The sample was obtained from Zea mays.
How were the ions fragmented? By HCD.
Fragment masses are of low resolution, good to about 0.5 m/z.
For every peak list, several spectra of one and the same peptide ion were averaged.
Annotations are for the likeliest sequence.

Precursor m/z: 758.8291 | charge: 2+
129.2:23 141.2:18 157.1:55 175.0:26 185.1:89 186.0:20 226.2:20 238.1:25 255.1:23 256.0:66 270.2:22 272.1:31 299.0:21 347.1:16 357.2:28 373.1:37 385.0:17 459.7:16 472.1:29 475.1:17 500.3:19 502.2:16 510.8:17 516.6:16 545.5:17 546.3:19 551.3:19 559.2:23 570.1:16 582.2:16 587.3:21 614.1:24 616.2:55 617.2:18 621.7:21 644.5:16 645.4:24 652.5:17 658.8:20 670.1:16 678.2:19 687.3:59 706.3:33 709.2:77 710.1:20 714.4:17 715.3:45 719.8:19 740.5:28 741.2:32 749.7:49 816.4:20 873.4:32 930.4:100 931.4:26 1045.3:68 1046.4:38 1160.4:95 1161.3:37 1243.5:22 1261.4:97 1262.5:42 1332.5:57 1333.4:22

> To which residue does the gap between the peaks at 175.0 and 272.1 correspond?
The spacing comes out at 97.1. That corresponds to proline (P), residue mass 97.1.

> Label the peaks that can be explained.
157.1 a2 or y1-H2O | 175.0 y1 | 185.1 b2 | 238.1 b3-H2O | 255.1 y2-NH3 | 256.0 b3 | 272.1 y2 | 357.2 b4 | 373.1 y3 | 472.1 b5 | 502.2 y4 | 559.2 y5 | 587.3 b6 | 616.2 y6 | 617.2 y6 isotope | 670.1 y7-NH3 | 687.3 y7 | 715.3 y15^2 | 749.7 precursor-H2O^2 | 816.4 y8 | 873.4 y9 | 930.4 y10 | 931.4 y10 isotope | 1045.3 y11 | 1046.4 y11 isotope | 1160.4 y12 | 1161.3 y12 isotope | 1261.4 y13 | 1262.5 y13 isotope | 1332.5 y14 | 1333.4 y14 isotope

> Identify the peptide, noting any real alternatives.
SPATDDGGEAGGETPR
Conf.: 0.99
Alternatives: nothing close

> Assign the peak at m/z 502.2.
That peak, m/z 502.2, is y4: the last 4 residues (ETPR), charge 1+.

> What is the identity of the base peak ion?
Assignment for m/z 930.4: y10, i.e. the last 10 residues (GGEAGGETPR), charge 1+.